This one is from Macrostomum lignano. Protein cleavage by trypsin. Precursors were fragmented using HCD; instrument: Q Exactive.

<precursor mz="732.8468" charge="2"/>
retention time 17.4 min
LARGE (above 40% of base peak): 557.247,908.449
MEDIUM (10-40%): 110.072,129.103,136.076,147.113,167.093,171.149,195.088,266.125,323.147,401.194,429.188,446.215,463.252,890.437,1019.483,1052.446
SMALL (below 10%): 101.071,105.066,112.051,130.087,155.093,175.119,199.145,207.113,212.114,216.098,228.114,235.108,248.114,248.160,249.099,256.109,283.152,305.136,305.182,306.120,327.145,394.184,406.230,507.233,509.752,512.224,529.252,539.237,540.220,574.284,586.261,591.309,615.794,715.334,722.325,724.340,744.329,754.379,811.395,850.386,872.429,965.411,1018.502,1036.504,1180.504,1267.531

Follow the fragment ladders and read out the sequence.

Neutral precursor mass: 1463.679 Da, from m/z 732.8468 at charge 2+.

y ladder (C-terminus first), start = water + proton (19.018):
y1 147.113: +128.095 = K
y2 248.160: +101.047 = T
y3 305.182: +57.022 = G
y4 406.230: +101.048 = T
y5 463.252: +57.022 = G
y6 591.309: +128.057 = Q
y7 754.379: +163.070 = Y
y8 811.395: +57.016 = G
y9 908.449: +97.054 = P
y10 1036.504: +128.055 = Q
The whole peptide (MH+) lies 428.18 above the last y ion, matching a gap of unknown composition

The b series is read from the N-terminus and starts from a proton (1.007):
b2 235.108: +234.101 = perhaps A + Y, or F + S, or H + P (order unknown)
b4 429.188: +194.080 = perhaps G + H (order unknown)
b5 557.247: +128.059 = Q

That gives [234.101 Da][194.080 Da]QPGYQGTGTK; these steps do not settle the rest.

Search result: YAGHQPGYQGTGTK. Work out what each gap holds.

YA weighs 234.100, for the gap of 234.101.
GH weighs 194.080, for the gap of 194.080.
The peptide's calculated mass is 1463.679 Da.

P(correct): 99%
Annotated peaks: 908.449 is y9; 557.247 is b5; 110.072 is imm(H); 429.188 is b4; 401.194 is a4; 446.215 is y9-NH3²⁺; 266.125 is int. HQ; 323.147 is int. GHQ; 195.088 is int. GH; 463.252 is y5; 129.103 is y1-H2O; 167.093 is int. GH-CO; 1019.483 is y10-NH3; 136.076 is imm(Y); 147.113 is y1; 890.437 is y9-H2O; 394.184 is int. AGHQ; 406.230 is y4; 305.182 is y3; 216.098 is int. GTG; 811.395 is y8; 207.113 is a2; 1018.502 is y10-H2O; 130.087 is y1-NH3; 591.309 is y6; 101.071 is imm(Q); 574.284 is y6-NH3; 529.252 is a5; 248.160 is y2; 1036.504 is y10; 235.108 is b2; 540.220 is b5-NH3; 539.237 is b5-H2O; 615.794 is y12²⁺; 754.379 is y7; 724.340 is precursor-NH3²⁺; 509.752 is y10-H2O²⁺